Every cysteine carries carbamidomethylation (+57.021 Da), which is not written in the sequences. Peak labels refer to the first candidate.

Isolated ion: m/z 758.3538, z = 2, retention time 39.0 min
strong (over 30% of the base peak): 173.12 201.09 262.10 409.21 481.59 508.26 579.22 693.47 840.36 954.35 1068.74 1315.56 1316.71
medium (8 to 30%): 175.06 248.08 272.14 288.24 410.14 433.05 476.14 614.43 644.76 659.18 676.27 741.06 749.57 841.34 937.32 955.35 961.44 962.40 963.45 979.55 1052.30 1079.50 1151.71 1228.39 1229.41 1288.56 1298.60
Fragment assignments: 175.06 [y1 +R], 262.10 [y2 +S], 409.21 [y3 +F], 508.26 [y4 +V], 579.22 [y5 +A], 693.47 [y6 +N], 840.36 [y7 +F], 954.35 [y8 +N], 1228.39 [y10 +CN], 1315.56 [y11 +S], 201.09 [b2 +SL], 288.24 [b3 +S], 676.27 [b6 +CNN], 937.32 [b8 +FN], 1298.60 [y11-NH3], 659.18 [b6-NH3], 173.12 [a2], 1079.50 [a10], 749.57 [precursor-H2O 2+], 410.14 [y3 isotope], 841.34 [y7 isotope], 955.35 [y8 isotope], 1229.41 [y10 isotope], 1316.71 [y11 isotope]
Leading candidate: SLSCNNFNAVFSR [99%]
Error: -0.4 ppm; Cleavages seen: 10 of 12; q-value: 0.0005; Organism: Homo sapiens; Stretches of unproven order: S1-L2, C4-N5

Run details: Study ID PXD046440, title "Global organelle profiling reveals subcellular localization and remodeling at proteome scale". The study covers Homo sapiens and Human coronavirus OC43. The sample: strain: HEK293; material: cells. The digesting enzyme was trypsin. The measurements used Orbitrap Fusion Lumos as the mass spectrometer and HCD for fragmentation. Expect fragment mass errors of up to 0.5 m/z.